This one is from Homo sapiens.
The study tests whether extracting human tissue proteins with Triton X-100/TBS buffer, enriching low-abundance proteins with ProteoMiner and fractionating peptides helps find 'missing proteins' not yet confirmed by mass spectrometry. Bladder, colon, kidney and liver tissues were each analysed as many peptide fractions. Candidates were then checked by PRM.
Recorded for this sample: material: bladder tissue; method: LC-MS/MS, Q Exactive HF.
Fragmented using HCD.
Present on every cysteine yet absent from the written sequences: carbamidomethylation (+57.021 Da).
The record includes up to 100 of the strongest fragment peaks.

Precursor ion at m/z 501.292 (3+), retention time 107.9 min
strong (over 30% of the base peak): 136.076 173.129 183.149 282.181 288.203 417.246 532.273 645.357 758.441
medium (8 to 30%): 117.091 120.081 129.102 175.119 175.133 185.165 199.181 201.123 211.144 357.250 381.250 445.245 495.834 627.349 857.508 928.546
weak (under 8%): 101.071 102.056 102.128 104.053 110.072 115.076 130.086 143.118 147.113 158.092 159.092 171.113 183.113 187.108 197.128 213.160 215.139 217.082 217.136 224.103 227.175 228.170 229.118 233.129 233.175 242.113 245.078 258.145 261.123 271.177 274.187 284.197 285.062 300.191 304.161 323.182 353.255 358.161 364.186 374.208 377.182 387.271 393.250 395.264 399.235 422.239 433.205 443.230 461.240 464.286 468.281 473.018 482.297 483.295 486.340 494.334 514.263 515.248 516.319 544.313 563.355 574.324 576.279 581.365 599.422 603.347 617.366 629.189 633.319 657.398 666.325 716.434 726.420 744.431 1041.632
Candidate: SLYPIAVLIDELR (prob. 99%)
PTMs: none; Elemental formula: C70H116N16O20; Monoisotopic mass: 1500.8552 Da; Neutral mass: 1500.854 Da; Residues the ladder does not order: S1-L2
Fragment ions:
immonium E 102.056
immonium Y 136.076
AV-CO internal 143.118
y1-NH3 158.092
AV internal 171.113
a2 173.129
y1 175.119
b2-H2O 183.113
PI-CO internal 183.149
VL-CO internal 185.165
LI-CO internal 199.181
b2 201.123
PI internal 211.144
VL internal 213.160
DE-CO internal 217.082
LI internal 227.175
ID internal 229.118
YP-CO internal 233.129
DE internal 245.078
YP internal 261.123
y2-NH3 271.177
PIA internal 282.181
IAV internal 284.197
y2 288.203
y5^2+ 323.182
IDE internal 358.161
b3 364.186
LYP internal 374.208
PIAV internal 381.250
y3-H2O 399.235
y3 417.246
b4-H2O 443.230
YPIA internal 445.245
b4 461.240
PIAVL internal 494.334
y4-H2O 514.263
y4-NH3 515.248
y4 532.273
b5 574.324
a6 617.366
b6-H2O 627.349
b6 645.357
a7 716.434
b7-H2O 726.420
b7 744.431
y6 758.441
b8 857.508
y8 928.546
y9 1041.632